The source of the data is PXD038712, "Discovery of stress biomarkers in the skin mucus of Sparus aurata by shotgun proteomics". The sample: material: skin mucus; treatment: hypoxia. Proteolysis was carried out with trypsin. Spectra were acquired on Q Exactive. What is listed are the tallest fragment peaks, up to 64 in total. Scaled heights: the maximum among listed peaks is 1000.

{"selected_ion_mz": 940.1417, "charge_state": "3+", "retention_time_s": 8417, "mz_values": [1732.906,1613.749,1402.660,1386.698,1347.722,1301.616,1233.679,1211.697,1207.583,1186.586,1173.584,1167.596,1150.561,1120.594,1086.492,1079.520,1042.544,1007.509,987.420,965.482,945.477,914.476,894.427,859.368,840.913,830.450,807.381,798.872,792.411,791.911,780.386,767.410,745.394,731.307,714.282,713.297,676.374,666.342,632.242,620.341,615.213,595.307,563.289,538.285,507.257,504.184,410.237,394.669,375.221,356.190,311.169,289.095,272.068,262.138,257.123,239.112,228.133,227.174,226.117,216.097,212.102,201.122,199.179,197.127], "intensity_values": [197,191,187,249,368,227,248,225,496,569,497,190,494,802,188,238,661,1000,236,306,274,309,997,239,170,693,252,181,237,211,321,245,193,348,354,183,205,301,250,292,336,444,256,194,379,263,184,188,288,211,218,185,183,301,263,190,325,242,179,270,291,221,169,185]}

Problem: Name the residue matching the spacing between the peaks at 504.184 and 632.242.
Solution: The observed gap, 128.058, agrees with the residue mass of glutamine (Q), 128.059.

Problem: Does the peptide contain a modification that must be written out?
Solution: Yes. Mods: carbamidomethylation on C2.

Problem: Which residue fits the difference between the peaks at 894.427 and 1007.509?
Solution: The observed gap, 113.082, agrees with the residue mass of leucine or isoleucine (L/I), 113.084.

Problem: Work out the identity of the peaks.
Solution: y2 262.138; y3 375.221; y4 538.285; y5 595.307; y6 666.342; y7 780.386; y8 894.427; y9 1007.509; y10 1120.594; y11 1233.679; y12 1347.722; y17 1732.906; b2 289.095; b4 504.184; b5 632.242; b6 731.307; b8 859.368; b9 987.420; b10 1086.492; b2-NH3 272.068; b5-NH3 615.213; b6-H2O 713.297; b6-NH3 714.282; int LL-CO 199.179; int SQ 216.097; int LL 227.174; int QV 228.133; int QQ 257.123; int QQV 356.190

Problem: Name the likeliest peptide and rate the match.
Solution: QC[Carbamidomethyl]SQQVGAQVGTGGLNLLINNAGYLDK
Conf.: 99%

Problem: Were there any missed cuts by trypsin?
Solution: Zero.

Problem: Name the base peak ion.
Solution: It is y9 at m/z 1007.509: the last 9 residues (INNAGYLDK), charge 1+.